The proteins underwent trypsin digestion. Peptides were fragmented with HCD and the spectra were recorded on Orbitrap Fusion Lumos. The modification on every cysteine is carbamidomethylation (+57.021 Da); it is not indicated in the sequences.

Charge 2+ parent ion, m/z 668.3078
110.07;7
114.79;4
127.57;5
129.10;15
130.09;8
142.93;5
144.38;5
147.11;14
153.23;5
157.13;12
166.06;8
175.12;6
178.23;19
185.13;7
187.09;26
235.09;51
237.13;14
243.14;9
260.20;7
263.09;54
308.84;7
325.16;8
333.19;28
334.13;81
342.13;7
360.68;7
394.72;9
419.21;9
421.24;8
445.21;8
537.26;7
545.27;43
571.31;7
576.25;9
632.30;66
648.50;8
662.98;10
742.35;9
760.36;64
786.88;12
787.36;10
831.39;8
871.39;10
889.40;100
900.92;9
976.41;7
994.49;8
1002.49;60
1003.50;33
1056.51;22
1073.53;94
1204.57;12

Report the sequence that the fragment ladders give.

In neutral form, the 2+ precursor at m/z 668.3078 has a mass of 1334.601 Da.

y series (read from the C-terminus; start 19.018, water plus a proton):
y1 175.12: +156.10 = R
y3 333.19: +158.07 = a gap (could be A + S, or G + T, in either order)
y5 545.27: +212.08 = a gap (could be D + P, in either order)
y6 632.30: +87.03 = S
y7 760.36: +128.06 = Q
y8 889.40: +129.04 = E
y9 1002.49: +113.09 = L/I
y10 1073.53: +71.04 = A
y11 1204.57: +131.04 = M
MH+ exceeds the last y ion by 131.04, corresponding to M

We read the b series from the N-terminus, starting from a proton (1.007):
b2 263.09: +262.08 = a gap (could be D + F, or M + M, in either order)
b3 334.13: +71.04 = A
b5 576.25: +242.12 = a gap (could be E + L/I, or K + N, or N + Q, in either order)

Result: MMALEQS[212.08 Da][158.07 Da]R, incomplete where a mass is shown. I and L are not distinguished.

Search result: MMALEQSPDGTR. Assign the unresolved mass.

PD accounts for the 212.08 gap (calc. 212.080).
GT accounts for the 158.07 gap (calc. 158.069).
Peptide mass: 1334.596 Da (calculated).

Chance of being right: 0.99
Annotation: 157.13 -> AL-CO internal | 175.12 -> y1 | 185.13 -> AL internal | 235.09 -> a2 | 243.14 -> LE internal | 263.09 -> b2 | 333.19 -> y3 | 334.13 -> b3 | 445.21 -> y8(2+) | 537.26 -> y10(2+) | 545.27 -> y5 | 576.25 -> b5 | 632.30 -> y6 | 742.35 -> y7-H2O | 760.36 -> y7 | 871.39 -> y8-H2O | 889.40 -> y8 | 1002.49 -> y9 | 1073.53 -> y10 | 1204.57 -> y11